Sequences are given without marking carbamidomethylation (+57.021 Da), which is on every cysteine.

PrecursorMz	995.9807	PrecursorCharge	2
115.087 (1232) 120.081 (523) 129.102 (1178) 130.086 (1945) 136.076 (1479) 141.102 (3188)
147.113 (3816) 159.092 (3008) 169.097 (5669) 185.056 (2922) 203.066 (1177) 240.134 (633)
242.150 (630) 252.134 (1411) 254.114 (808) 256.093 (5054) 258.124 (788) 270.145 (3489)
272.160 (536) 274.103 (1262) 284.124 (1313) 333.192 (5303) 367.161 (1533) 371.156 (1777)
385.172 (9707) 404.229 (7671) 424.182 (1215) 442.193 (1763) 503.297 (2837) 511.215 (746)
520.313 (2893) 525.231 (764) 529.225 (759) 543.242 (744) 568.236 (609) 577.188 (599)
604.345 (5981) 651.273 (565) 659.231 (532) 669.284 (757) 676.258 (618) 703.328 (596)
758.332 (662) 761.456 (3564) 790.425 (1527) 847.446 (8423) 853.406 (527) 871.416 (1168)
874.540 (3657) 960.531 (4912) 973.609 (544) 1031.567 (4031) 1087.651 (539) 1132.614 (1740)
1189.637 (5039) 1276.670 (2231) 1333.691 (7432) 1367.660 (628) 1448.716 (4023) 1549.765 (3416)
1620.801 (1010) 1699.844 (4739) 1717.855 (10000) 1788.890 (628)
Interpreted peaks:
mz,ion
147.113,y(1) +K
333.192,y(2) +W
404.229,y(3) +A
503.297,y(4) +V
604.345,y(5) +T
790.425,y(6) +W
847.446,y(7) +G
960.531,y(8) +L
1031.567,y(9) +A
1132.614,y(10) +T
1189.637,y(11) +G
1276.670,y(12) +S
1333.691,y(13) +G
1448.716,y(14) +D
1549.765,y(15) +T
1620.801,y(16) +A
1717.855,y(17) +P
1788.890,y(18) +A
203.066,b(2) +DS
274.103,b(3) +A
371.156,b(4) +P
442.193,b(5) +A
543.242,b(6) +T
129.102,y(1)-H2O
130.086,y(1)-NH3
1699.844,y(17)-H2O
185.056,b(2)-H2O
256.093,b(3)-H2O
424.182,b(5)-H2O
525.231,b(6)-H2O
141.102,internal AP-CO
169.097,internal AP
240.134,internal APA
242.150,internal ALG
252.134,internal PAT-H2O
258.124,internal AW
270.145,internal PAT
272.160,internal TVA
385.172,internal PATD
529.225,internal PATDGS
159.092,imm. W
Peptide candidates:
1. DSAPATDGSGTALGWTVAWK - 0.99
Modified residues: none
Molecular formula: C88H131N23O30
Calculated monoisotopic mass: 1989.9432 Da
Observed mass: 1989.947 Da
Termini: one end was not made by the enzyme
Residues the ladder does not order: D1-S2

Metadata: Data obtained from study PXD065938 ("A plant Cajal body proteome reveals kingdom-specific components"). This sample is of Nicotiana benthamiana origin. Experimental condition: material: leaf; extract: streptavidin-enriched biotinylated proteins; treatment: biotin labelling; method: Q Exactive HF, top7; pooled peak list. Digestion: trypsin. Note that fragments of known charge are reported as if singly charged.